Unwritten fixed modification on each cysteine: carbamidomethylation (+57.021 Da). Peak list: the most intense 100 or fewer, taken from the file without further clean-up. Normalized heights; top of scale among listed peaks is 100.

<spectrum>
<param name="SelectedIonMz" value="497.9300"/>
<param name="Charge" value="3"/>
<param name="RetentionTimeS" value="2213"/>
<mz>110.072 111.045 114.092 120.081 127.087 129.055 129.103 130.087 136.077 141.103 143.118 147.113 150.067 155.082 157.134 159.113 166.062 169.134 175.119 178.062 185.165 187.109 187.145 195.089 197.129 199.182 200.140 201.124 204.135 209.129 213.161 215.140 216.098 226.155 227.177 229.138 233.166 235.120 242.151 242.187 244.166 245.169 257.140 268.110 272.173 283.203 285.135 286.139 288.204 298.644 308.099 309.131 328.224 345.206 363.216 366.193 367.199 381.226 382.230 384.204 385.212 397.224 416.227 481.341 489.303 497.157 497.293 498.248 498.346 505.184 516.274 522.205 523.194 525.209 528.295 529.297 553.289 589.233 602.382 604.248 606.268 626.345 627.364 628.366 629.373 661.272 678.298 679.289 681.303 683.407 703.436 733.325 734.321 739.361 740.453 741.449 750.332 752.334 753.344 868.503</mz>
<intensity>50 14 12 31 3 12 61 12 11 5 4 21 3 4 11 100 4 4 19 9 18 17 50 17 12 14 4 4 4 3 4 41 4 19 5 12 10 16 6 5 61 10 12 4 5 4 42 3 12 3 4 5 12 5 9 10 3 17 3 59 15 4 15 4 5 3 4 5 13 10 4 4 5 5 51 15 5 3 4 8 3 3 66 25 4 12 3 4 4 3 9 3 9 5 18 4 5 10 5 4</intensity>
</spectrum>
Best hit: GHNTN[Deamidated]VGAIVFHPK
Confidence: confident
PTMs: deamidation on N5
Molecular formula: C67H102N20O19
From protein: U4/U6 small nuclear ribonucleoprotein Prp4 (PRPF4, O43172)
Protein positions: 271-284
Species: Homo sapiens
Fragment annotation: 147.113 = y1+; 244.166 = y2+; 381.226 = y3+; 528.295 = y4+; 627.364 = y5+; 740.453 = y6+; 868.503 = y8+; 195.089 = b2+; 309.131 = b3+; 525.209 = b5+; 681.303 = b7+; 752.334 = b8+; 129.103 = y1-H2O+; 130.087 = y1-NH3+; 226.155 = y2-H2O+; 363.216 = y3-H2O+; 606.268 = b6-H2O+; 734.321 = b8-H2O+; 242.151 = int(GAI); 384.204 = int(VFH); 497.293 = int(IVFH); 110.072 = H immonium; 120.081 = F immonium; 245.169 = y2+ isotope; 382.230 = y3+ isotope; 529.297 = y4+ isotope; 628.366 = y5+ isotope; 629.373 = y5+ 2nd isotope; 753.344 = b8+ isotope

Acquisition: Organism of origin: Homo sapiens. Enzyme: trypsin. Ions fragmented via HCD.